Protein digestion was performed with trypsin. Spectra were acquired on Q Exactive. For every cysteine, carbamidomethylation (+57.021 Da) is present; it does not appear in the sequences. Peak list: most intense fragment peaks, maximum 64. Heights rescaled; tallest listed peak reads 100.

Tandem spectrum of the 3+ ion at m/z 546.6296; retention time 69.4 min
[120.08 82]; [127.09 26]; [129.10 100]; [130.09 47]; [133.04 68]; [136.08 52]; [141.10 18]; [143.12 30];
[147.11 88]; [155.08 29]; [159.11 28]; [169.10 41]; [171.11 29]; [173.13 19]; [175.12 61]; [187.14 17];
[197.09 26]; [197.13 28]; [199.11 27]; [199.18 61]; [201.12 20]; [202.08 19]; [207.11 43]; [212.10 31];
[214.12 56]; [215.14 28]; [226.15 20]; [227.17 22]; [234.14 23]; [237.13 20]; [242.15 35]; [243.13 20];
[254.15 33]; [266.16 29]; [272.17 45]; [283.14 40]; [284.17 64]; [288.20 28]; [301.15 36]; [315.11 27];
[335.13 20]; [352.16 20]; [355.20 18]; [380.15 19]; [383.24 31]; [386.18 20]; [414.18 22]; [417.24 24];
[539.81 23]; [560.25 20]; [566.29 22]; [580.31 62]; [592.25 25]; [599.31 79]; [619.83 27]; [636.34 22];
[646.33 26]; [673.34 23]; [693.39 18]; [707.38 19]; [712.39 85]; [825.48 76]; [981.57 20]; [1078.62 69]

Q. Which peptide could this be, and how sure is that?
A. VNSVCPGVIITDVHK (99%)

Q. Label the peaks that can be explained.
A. y1 = 147.11 | y2 = 284.17 | y3 = 383.24 | y5 = 599.31 | y6 = 712.39 | y7 = 825.48 | y9 = 981.57 | y10 = 1078.62 | y10^2 = 539.81 | y11^2 = 619.83 | b2 = 214.12 | b3 = 301.15 | b5 = 560.25 | y1-18 = 129.10 | y1-17 = 130.09 | y2-18 = 266.16 | b2-17 = 197.09 | b3-18 = 283.14 | internal PGV = 254.15 | internal CPG = 315.11 | internal DVH = 352.16 | internal VCPG = 414.18 | imm. C(cam) = 133.04

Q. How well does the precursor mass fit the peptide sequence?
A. The theoretical value, m/z 546.6275, yields a relative error of +3.8 ppm.

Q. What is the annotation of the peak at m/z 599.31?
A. Peak at m/z 599.31, assigned y5: the last 5 residues (TDVHK), charge 1+.